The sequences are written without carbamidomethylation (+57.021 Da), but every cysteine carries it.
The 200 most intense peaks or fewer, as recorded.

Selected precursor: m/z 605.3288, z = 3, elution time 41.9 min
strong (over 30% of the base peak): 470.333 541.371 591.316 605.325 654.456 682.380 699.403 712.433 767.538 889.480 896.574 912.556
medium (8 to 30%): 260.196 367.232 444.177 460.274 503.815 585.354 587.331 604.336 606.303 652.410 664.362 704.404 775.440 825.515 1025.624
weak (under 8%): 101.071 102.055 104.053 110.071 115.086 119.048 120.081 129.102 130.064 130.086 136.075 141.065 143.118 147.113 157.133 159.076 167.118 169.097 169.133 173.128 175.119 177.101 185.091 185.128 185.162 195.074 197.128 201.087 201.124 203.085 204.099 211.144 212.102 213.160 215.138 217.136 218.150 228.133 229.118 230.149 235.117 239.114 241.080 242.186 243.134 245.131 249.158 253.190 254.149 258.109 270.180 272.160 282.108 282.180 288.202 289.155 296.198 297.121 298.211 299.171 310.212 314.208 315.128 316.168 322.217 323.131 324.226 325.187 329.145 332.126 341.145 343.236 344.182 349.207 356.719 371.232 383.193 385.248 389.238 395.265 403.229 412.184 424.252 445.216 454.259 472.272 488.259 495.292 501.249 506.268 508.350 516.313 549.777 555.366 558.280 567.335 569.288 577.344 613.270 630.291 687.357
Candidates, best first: {"KTLEINPENAIMAELK": 0.99}
Mods: none
Chemical formula: C79H136N20O26S
Theoretical neutral mass: 1812.9655 Da
Mass error: -0.5 ppm
Share of listed intensity explained: 36%
Bonds covered: 13 of 15
Protein: Histidine kinase/HSP90-like ATPase domain-containing protein (PPAR00522_LOCUS4329, A0A7S0YC02)
Residues: 601-616
Neutral mass: 1812.965 Da
Order not shown by the fragments: K1-T2, P7-E8
Annotation: imm. E 102.06 | imm. M 104.05 | y1-H2O 129.10 | y1-NH3 130.09 | y1 147.11 | b4-NH3++ 228.13 | b2 230.15 | y2-H2O 242.19 | y2 260.20 | int ENA-H2O 297.12 | int NAI 299.17 | int ENA 315.13 | int AIM 316.17 | int INP 325.19 | int MAE 332.13 | int NPE 341.15 | b3 343.24 | int TLE 344.18 | y3-H2O 371.23 | y3 389.24 | int PENA 412.18 | b4-H2O 454.26 | y4 460.27 | b4 472.27 | y9-NH3++ 501.25 | y10-NH3++ 549.78 | y10++ 558.28 | b5 585.35 | y5 591.32 | prec+++ 605.33 | b6-NH3 682.38 | b6 699.40 | y6 704.40 | y7 775.44 | y8 889.48

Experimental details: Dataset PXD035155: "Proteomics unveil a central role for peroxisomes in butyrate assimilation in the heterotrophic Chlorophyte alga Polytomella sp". Source species: Polytomella sp. SAG 198.80. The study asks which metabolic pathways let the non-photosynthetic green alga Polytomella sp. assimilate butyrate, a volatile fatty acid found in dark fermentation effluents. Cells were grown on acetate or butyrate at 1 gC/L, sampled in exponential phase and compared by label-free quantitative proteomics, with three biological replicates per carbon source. Sample conditions: strain: SAG 198.80; material: cells; medium: HBP medium with butyrate (1 gC/L); time: exponential growth phase. The digest was prepared with trypsin. What were the spectra measured on? Q Exactive HF.